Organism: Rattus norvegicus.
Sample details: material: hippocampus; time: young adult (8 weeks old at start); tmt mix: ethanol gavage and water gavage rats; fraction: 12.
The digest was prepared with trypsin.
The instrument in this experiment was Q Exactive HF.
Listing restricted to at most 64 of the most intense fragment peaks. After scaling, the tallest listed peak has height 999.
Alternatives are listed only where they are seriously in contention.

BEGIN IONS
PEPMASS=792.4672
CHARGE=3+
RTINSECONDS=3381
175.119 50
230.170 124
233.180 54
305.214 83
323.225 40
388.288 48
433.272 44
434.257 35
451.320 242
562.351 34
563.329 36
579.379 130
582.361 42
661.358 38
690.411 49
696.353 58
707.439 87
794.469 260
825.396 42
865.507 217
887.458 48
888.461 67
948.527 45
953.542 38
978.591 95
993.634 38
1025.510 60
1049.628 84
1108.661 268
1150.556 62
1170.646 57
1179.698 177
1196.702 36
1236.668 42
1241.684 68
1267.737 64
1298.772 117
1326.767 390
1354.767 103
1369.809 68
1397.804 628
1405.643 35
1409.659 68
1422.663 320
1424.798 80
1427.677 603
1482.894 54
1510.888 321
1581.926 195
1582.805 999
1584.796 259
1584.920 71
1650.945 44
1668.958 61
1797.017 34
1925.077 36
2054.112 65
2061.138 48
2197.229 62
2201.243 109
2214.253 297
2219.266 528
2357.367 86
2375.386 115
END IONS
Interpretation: [TMTpro]-QK[TMTpro]QDAFALASQQK[TMTpro]
Probability correct: 99%
Share of listed intensity explained: 45% | Bonds covered: 11 of 12 | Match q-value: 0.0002
Peaks accounted for:
ion	m/z
cleaved tag	305.214
b1	433.272
y1	451.320
y2-NH3	562.351
y2	579.379
y3-NH3	690.411
y3	707.439
y4	794.469
y5	865.507
y6	978.591
b3	993.634
y7	1049.628
b4	1108.661
b5	1179.698
y8	1196.702
y9	1267.737
a6	1298.772
b6	1326.767
a7	1369.809
b7	1397.804
a8	1482.894
b8	1510.888
b9	1581.926
b10-H2O	1650.945
b10	1668.958
b11	1797.017
b12	1925.077
prec	2375.386
Another precursor seems to contribute: [TMTpro]-EFDELSPSAQR (2+), giving y1 175.119, b3 696.353, b4 825.396, y8 887.458, b6 1025.510